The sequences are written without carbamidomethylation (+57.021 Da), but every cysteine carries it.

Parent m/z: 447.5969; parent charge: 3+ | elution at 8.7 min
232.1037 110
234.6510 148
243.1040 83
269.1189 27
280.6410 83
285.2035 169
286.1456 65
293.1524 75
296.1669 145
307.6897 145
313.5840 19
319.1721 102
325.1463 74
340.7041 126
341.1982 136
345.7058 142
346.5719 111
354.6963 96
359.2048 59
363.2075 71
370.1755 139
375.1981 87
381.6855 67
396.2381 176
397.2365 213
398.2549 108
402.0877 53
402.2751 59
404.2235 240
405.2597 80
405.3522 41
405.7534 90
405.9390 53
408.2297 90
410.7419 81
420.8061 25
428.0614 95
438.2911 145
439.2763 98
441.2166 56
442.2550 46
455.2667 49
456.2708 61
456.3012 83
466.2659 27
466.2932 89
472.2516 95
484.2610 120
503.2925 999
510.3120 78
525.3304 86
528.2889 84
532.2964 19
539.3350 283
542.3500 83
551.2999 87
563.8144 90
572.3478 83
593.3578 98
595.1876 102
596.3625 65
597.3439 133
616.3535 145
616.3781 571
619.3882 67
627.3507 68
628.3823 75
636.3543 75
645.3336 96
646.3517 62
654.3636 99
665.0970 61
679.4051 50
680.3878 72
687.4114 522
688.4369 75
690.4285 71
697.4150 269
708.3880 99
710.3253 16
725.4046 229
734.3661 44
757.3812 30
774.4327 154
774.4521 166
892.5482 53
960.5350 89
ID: RKPGQSAIVTQR [confident]
Modifications: none; Chemical formula: C56H101N21O17; Precursor mass error: +0.3 ppm; Explained intensity: 36%; Bonds covered: 7 of 11; Source protein: Chorismate synthase (aroC, A5FB38); Position in protein: 48-59; Taxon: Flavobacterium johnsoniae; Order not fixed by the main ion series: R1-K2, P3-G4, T10-R12
Peak assignments: 503.2925 = y4, 616.3781 = y5, 687.4114 = y6, 404.2235 = y3, 725.4046 = b7, 285.2035 = b2, 774.4521 = y7, 319.1721 = b6-NH3(2+), 654.3636 = b6, 708.3880 = b7-NH3, 439.2763 = b4, 354.6963 = b7-NH3(2+), 410.7419 = b8-H2O(2+), 636.3543 = b6-H2O, 363.2075 = b7(2+), 286.1456 = y2-NH3

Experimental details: The specimen is from Flavobacterium johnsoniae. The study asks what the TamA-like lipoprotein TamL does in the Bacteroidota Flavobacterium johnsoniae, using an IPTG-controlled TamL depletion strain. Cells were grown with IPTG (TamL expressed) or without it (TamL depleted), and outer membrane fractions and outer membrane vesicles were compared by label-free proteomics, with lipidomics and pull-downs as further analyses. Sample details: medium: CYE medium. The proteins had been digested by trypsin. Spectra were acquired on timsTOF Pro.